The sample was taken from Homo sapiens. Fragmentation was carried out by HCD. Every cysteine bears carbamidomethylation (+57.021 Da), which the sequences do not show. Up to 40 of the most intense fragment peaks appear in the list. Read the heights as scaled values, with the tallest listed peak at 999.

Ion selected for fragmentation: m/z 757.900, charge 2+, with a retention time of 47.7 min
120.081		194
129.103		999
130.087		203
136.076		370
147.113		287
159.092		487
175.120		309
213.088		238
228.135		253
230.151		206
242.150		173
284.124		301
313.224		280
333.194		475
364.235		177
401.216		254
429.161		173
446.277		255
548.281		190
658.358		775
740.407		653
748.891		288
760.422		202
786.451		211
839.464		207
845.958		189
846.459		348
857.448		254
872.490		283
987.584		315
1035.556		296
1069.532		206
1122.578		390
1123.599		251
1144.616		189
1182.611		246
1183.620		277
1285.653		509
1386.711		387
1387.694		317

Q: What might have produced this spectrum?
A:
  KTYSYLTPDLWK 99%

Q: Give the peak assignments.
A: 147.113 -> y1, 333.194 -> y2, 446.277 -> y3, 658.358 -> y5, 872.490 -> y7, 1035.556 -> y8, 1122.578 -> y9, 1285.653 -> y10, 1386.711 -> y11, 230.151 -> b2, 857.448 -> b7, 1069.532 -> b9, 1182.611 -> b10, 129.103 -> y1-18, 130.087 -> y1-17, 748.891 -> precursor-18^2, 213.088 -> int(PD), 136.076 -> Imm-Y, 159.092 -> Imm-W, 1183.620 -> b10 isotope

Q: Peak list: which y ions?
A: y1, y2, y3, y5, y7, y8, y9, y10 and y11.